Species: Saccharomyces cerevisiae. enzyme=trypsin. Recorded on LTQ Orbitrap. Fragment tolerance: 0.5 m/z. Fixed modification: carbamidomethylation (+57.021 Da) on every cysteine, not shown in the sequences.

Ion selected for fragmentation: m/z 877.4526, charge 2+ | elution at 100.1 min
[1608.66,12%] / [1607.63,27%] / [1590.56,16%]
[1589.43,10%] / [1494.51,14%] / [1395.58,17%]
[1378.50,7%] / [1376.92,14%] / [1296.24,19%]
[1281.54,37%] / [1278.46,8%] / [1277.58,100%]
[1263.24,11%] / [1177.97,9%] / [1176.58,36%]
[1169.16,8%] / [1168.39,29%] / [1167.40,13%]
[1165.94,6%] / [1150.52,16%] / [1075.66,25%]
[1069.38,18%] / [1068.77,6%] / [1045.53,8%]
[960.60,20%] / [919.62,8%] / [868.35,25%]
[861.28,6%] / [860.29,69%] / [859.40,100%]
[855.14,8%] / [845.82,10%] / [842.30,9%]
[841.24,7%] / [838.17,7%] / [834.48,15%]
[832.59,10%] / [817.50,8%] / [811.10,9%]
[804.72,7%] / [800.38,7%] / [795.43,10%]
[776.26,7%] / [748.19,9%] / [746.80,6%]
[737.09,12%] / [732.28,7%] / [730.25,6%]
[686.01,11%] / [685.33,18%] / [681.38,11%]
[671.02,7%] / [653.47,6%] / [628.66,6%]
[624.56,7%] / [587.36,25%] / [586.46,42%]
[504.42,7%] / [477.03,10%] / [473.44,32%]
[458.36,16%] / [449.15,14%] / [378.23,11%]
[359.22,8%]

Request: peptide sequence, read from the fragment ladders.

Precursor (2+) at m/z 877.4526: neutral mass 1752.891 Da.

Reading from the C-terminal end, the y series starts at water plus a proton (19.018):
y? 359.22: +340.20 = residues left unassigned
y? 473.44: +114.22 = N
y? 586.46: +113.02 = L/I
y? 685.33: +98.87 = V
y? 832.59: +147.26 = F
y? 960.60: +128.01 = K/Q
y? 1075.66: +115.06 = D
y? 1176.58: +100.92 = T
y? 1277.58: +101.00 = T
y? 1376.92: +99.34 = V
Remaining mass between the last y ion and MH+: 376.98 = residues left unassigned

b ladder, starting at 1.007 for a proton, read from the N-terminus:
b? 378.23: +377.22 = residues left unassigned
b? 477.03: +98.80 = V
b? 1069.38: +592.35 = residues left unassigned
b? 1168.39: +99.01 = V
b? 1281.54: +113.15 = L/I
b? 1395.58: +114.04 = N
b? 1494.51: +98.93 = V
b? 1607.63: +113.12 = L/I
Interval from the last b ion to the full peptide (MH+ less H2O): 128.26 = K/Q

These singly charged ions give only part of the sequence: {377.22}VTTD(K/Q)FVLNVL(K/Q). L stands for leucine or isoleucine, which have the same mass.

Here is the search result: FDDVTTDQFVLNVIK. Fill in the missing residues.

377.22 Da is FDD, whose residues add up to 377.122.
Its calculated mass is 1752.893 Da, and the precursor gives 1752.891.

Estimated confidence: confident
Assigned peaks: [(359.22, "y3"), (378.23, "b3"), (449.15, "a4"), (473.44, "y4"), (477.03, "b4"), (586.46, "y5"), (685.33, "y6"), (776.26, "b7-H2O"), (832.59, "y7"), (868.35, "precursor-H2O++"), (960.60, "y8"), (1069.38, "b9"), (1075.66, "y9"), (1150.52, "b10-H2O"), (1168.39, "b10"), (1176.58, "y10"), (1277.58, "y11"), (1278.46, "y11 13C"), (1281.54, "b11"), (1376.92, "y12"), (1378.50, "b12-NH3"), (1395.58, "b12"), (1494.51, "b13"), (1590.56, "b14-NH3"), (1607.63, "b14"), (1608.66, "b14 13C")]